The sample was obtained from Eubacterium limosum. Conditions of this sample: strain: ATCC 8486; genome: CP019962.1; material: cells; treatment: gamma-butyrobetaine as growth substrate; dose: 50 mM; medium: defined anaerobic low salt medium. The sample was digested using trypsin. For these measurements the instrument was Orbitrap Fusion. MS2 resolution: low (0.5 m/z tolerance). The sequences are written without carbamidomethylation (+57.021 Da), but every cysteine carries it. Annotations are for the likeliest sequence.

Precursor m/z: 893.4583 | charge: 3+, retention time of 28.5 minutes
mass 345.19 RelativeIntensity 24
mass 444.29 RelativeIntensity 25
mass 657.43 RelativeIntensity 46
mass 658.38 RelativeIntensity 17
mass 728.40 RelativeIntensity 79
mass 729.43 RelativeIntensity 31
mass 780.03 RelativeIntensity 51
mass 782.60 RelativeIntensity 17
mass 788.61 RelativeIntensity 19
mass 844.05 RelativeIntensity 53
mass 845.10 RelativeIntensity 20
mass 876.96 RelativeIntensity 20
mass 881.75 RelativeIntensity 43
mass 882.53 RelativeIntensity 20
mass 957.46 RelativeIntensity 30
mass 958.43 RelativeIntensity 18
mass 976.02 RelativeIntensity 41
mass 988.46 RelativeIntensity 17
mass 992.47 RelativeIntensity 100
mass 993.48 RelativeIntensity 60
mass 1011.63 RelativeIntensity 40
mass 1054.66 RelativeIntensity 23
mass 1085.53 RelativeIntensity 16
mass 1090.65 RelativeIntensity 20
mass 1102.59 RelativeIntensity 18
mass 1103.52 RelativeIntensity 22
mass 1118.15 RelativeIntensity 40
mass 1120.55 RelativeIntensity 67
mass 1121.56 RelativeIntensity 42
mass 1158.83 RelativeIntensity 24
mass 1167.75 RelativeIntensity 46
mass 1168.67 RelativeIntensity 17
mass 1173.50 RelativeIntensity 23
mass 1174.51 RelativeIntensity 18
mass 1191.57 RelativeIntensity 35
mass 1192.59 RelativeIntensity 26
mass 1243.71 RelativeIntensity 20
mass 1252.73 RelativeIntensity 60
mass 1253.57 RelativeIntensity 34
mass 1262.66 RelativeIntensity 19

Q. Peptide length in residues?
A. The peptide is 25 residues long.

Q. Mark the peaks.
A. y_3 = 345.19; y_4 = 444.29; y_6 = 657.43; y_6 iso1 = 658.38; y_7 = 728.40; y_7 iso1 = 729.43; b_15++ = 780.03; y_22+++ or y_15-H2O++ = 788.61; b_16++ = 844.05; b_9 = 957.46; b_9 iso1 = 958.43; b_18++ = 976.02; y_9 = 992.47; y_9 iso1 = 993.48; b_19++ = 1011.63; y_19++ = 1054.66; b_10 = 1085.53; y_10-H2O = 1102.59; y_10-NH3 = 1103.52; b_21++ = 1118.15; y_10 = 1120.55; y_10 iso1 = 1121.56; b_22-H2O++ = 1158.83; b_22++ = 1167.75; y_11 = 1191.57; y_11 iso1 = 1192.59; b_24-H2O++ = 1243.71; b_24++ = 1252.73; y_12 = 1262.66

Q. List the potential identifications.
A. VTDALAKEEKDSEAAQTYANVVAVR [0.99]